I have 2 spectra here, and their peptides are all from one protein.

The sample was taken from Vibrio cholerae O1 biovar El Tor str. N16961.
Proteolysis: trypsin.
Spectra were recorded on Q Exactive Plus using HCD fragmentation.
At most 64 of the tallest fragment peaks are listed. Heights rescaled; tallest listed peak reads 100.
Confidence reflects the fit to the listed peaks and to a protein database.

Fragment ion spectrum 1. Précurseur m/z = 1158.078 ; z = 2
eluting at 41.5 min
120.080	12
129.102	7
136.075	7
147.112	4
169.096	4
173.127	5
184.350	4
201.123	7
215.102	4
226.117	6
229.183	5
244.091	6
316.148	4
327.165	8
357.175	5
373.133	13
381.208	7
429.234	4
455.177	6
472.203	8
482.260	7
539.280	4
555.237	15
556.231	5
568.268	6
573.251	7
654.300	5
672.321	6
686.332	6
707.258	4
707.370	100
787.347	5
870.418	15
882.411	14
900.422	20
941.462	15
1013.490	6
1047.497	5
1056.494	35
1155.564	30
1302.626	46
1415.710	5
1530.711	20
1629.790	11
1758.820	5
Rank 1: ISLDQEVDIFVDAYPQTSFK (prob. 99%)
Annotated peaks: 147.112 y1, 381.208 y3, 482.260 y4, 707.370 y6, 870.418 y7, 941.462 y8, 1056.494 y9, 1155.564 y10, 1302.626 y11, 1415.710 y12, 1629.790 y14, 201.123 b2, 429.234 b4, 686.332 b6, 900.422 b8, 129.102 y1-H2O, 539.280 b5-H2O, 882.411 b8-H2O, 173.127 a2, 215.102 VD internal, 226.117 PQ internal, 244.091 DQ internal, 316.148 SLD internal, 327.165 PQT internal, 357.175 LDQ internal, 373.133 DQE internal, 472.203 DQEV internal, 120.080 immonium F, 136.075 immonium Y

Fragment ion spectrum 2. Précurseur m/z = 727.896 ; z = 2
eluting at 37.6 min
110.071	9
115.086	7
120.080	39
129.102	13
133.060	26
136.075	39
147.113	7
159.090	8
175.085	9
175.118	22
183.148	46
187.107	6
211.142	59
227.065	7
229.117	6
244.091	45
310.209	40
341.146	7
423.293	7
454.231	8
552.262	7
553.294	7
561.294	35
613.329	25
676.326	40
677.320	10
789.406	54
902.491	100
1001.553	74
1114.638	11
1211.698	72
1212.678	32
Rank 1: DQPLVLLDSAVER (prob. 99%)
Annotated peaks: 175.118 y1, 561.294 y5, 676.326 y6, 789.406 y7, 902.491 y8, 1001.553 y9, 1114.638 y10, 1211.698 y11, 244.091 b2, 341.146 b3, 454.231 b4, 553.294 b5, 227.065 b2-NH3, 183.148 PL-CO internal, 211.142 PL internal, 229.117 LD internal, 310.209 PLV internal, 423.293 PLVL internal

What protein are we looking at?
Uncharacterized protein (VC_0165, Q9KVI1).

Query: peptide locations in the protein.
DQPLVLLDSAVER (94-106), ISLDQEVDIFVDAYPQTSFK (214-233).

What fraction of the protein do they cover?
33 of 368 residues; coverage 9%.